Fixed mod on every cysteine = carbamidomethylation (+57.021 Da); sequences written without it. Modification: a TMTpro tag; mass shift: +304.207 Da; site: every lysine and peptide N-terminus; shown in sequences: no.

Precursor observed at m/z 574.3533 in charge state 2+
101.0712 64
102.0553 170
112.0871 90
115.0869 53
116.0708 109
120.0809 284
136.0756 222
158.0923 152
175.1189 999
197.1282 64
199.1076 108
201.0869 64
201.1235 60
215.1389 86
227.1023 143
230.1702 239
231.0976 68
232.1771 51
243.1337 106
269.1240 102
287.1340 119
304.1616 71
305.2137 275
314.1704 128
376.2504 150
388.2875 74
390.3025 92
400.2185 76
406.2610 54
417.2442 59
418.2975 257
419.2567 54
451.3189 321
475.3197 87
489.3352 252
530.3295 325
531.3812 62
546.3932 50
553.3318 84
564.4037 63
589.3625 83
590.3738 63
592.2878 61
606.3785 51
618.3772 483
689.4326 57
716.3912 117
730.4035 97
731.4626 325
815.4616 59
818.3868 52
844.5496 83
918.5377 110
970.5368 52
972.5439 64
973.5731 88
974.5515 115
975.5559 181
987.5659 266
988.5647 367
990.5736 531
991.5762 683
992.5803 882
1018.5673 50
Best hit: LAELLER
Conf.: moderate
Next best: IAEILER [very weak]
Observed mass: 1146.692 Da
Annotated peaks (first sequence):
- y1, 175.12
- y2, 304.16
- y3, 417.24
- y4, 530.33
- y6, 730.40
- b1, 418.30
- b2, 489.34
- b3, 618.38
- b4, 731.46
- b5, 844.55
- y1-NH3, 158.09
- y2-NH3, 287.13
- y3-NH3, 400.22
- a1, 390.30
- internal AEL, 314.17
- imm. E, 102.06
- imm. R-NH3, 112.09
- tag ion, 305.21

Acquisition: The sample was prepared from Arabidopsis thaliana. Conditions of this sample: material: seedlings; medium: MS solid medium. Proteins were cut into peptides with trypsin. Fragment spectra were generated by HCD and measured on Q Exactive HF.